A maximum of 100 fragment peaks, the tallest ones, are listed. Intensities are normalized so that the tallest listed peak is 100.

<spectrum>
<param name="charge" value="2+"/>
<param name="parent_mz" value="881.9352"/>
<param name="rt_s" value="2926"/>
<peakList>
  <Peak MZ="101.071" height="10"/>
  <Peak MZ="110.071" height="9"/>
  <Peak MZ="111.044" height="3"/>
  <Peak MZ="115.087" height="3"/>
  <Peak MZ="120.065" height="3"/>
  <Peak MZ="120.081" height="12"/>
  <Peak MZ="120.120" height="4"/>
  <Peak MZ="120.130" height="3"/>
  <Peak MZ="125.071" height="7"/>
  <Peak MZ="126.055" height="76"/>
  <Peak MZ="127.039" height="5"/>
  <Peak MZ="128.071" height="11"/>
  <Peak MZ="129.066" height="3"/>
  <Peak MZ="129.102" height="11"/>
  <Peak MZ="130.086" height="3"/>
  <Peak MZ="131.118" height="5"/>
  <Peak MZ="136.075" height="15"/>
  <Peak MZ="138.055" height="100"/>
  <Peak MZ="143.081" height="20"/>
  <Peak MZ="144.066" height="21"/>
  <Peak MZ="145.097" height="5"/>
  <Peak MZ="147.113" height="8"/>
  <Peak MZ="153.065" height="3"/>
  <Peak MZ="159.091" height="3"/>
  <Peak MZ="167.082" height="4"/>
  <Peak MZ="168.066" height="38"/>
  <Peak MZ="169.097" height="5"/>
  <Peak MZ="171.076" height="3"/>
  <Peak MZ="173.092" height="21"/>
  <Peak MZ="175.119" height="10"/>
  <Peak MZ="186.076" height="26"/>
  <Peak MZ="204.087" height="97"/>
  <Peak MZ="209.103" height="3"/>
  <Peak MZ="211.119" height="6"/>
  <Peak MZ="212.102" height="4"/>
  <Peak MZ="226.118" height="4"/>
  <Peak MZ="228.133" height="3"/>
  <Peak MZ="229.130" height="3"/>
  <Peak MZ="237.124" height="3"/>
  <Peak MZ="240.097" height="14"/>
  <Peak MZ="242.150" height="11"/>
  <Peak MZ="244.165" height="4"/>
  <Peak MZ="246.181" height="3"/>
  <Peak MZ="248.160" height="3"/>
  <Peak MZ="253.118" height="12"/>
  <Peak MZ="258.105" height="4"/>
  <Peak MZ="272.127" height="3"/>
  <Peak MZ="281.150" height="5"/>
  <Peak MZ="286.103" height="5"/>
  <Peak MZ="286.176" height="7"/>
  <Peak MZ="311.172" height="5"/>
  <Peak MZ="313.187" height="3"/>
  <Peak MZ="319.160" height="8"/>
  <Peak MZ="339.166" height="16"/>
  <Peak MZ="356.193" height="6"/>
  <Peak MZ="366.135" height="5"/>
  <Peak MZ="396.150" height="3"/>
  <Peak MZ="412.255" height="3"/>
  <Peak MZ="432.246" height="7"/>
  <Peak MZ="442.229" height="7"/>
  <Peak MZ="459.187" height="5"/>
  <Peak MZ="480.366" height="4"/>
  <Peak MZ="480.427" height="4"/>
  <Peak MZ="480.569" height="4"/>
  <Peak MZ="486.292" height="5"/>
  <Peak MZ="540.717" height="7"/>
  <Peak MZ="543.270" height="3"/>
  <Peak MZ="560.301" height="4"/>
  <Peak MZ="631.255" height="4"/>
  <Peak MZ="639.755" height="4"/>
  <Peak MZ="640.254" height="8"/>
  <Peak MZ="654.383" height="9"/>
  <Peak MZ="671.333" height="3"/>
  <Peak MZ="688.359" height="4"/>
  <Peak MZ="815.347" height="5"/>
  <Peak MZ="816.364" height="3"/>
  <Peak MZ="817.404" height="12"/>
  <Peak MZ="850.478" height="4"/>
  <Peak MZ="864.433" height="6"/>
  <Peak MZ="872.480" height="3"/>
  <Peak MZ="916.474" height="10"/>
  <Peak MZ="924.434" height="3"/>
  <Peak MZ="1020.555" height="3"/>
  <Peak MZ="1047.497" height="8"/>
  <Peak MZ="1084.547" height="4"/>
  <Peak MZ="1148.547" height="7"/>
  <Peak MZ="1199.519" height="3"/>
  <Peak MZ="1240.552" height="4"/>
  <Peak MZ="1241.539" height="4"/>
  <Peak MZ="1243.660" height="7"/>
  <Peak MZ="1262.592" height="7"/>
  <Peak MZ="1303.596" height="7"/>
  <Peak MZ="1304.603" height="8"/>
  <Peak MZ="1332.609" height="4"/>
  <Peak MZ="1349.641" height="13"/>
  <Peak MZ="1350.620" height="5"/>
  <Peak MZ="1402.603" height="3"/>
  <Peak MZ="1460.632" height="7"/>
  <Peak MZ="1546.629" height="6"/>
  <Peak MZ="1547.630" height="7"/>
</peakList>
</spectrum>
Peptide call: TAIQSNTMVEQQLGDK
Estimated confidence: highly likely
Modifications: none
Elemental formula: C72H123N21O28S
Monoisotopic mass: 1761.8567 Da
Error: -0.5 ppm
Precursor neutral mass: 1761.856 Da
Explained peaks: 147.11 -> y1 | 319.16 -> y3 | 432.25 -> y4 | 560.30 -> y5 | 688.36 -> y6 | 817.40 -> y7 | 916.47 -> y8 | 1148.55 -> y10 | 1262.59 -> y11 | 1349.64 -> y12 | 173.09 -> b2 | 286.18 -> b3 | 129.10 -> y1-H2O | 130.09 -> y1-NH3 | 543.27 -> y5-NH3 | 671.33 -> y6-NH3 | 1332.61 -> y12-NH3 | 145.10 -> a2 | 101.07 -> imm. Q

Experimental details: The sample was obtained from Drosophila melanogaster. Digestion protease: trypsin. How were the spectra acquired? On Q Exactive, using HCD.